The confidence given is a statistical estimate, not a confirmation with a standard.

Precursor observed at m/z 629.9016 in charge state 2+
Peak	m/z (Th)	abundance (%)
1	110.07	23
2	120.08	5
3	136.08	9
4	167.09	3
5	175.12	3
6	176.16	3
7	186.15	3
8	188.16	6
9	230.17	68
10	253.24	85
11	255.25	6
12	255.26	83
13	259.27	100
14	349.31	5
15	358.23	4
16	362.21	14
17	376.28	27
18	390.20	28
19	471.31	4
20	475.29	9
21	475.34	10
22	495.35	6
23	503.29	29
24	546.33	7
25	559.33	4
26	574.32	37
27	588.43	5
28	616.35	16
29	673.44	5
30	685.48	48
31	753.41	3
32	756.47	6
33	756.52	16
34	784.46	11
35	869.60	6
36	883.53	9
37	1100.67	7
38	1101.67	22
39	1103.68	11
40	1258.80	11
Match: (+229.16)-C(+57.02)LAPLVK(+229.16), 99%
Modified residues: a TMT 6/10/11-plex tag on the N-terminus, carbamidomethylation on C1 and a TMT 6/10/11-plex tag on K7; Molecular formula: C52[13C]8H105N11[15N]2O13S; Monoisotopic mass: 1257.7885 Da; Precursor mass error: +0.1 ppm; Measured neutral mass: 1257.789 Da; Specificity: one end was not made by the enzyme
Marked peaks: 230.17 (intact tag), 362.21 (a1), 376.28 (y1), 390.20 (b1), 475.29 (a2), 475.34 (y2), 503.29 (b2), 546.33 (a3), 574.32 (b3), 588.43 (y3), 685.48 (y4), 756.47 (a5), 756.52 (y5), 784.46 (b5), 869.60 (y6), 883.53 (b6), 1258.80 (precursor)

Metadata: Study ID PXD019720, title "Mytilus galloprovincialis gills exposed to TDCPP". The biological material was derived from Mytilus galloprovincialis. Sample details: run type: fraction series; material: gills; mixed conditions: control, solvent control (acetone) and TDCPP 10 µg/L at 7 and 28 days; extract: high pH reversed-phase peptide fraction; fraction: fraction 7. Peptides were produced with trypsin as the protease. MS/MS acquired on LTQ Orbitrap Elite.